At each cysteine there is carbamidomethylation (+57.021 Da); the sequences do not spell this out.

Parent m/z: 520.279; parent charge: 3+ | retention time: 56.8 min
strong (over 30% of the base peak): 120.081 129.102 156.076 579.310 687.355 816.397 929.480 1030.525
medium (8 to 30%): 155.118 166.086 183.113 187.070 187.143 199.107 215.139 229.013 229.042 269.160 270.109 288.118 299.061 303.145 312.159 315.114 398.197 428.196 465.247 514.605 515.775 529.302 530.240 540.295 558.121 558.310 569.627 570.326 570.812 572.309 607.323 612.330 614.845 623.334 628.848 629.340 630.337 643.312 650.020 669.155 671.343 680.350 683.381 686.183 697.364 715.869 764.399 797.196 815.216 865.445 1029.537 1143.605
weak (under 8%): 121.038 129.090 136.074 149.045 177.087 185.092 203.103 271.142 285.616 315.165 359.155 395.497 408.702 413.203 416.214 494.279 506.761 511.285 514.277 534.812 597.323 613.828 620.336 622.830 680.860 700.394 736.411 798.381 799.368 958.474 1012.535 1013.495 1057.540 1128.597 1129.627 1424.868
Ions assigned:
ion	m/z
Imm-F	120.081
y1	166.086
b2-NH3	183.113
int AD	187.070
int TL-CO	187.143
int TL	215.139
int ADT-H2O	270.109
int ADT	288.118
y2	303.145
b3	315.165
b4-H2O	398.197
y6²⁺	408.702
b4	416.214
y7²⁺	465.247
y8-H2O²⁺	506.761
b5-H2O	511.285
parent-H2O³⁺	514.277
parent-NH3³⁺	514.605
y8²⁺	515.775
b5	529.302
y4	558.310
y9²⁺	572.309
b10²⁺	579.310
b6-H2O	612.330
y10-H2O²⁺	613.828
b11-NH3²⁺	620.336
y10²⁺	622.830
b11²⁺	628.848
b6	630.337
y11-H2O²⁺	671.343
y11²⁺	680.350
y5	687.355
b12²⁺	697.364
y12²⁺	715.869
y6-H2O	798.381
y6-NH3	799.368
y6	816.397
y7	929.480
y8-H2O	1012.535
y8-NH3	1013.495
y8	1030.525
y9	1143.605
Best match: KADTLTLEERVHF
Conf.: high
PTMs: none; Formula: C69H111N19O22; Bond coverage: 12 of 12; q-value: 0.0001; Protein: Septin-9 (SEPTIN9, Q9UHD8); Protein positions: 445-457; Taxon: Homo sapiens; Neutral mass: 1557.815 Da

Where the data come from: Source species: Homo sapiens. Sample details: material: frontal cortex; clinical group: Alzheimer's disease. Enzymatic digestion was performed using Lys-N. These are HCD spectra acquired on Orbitrap Eclipse.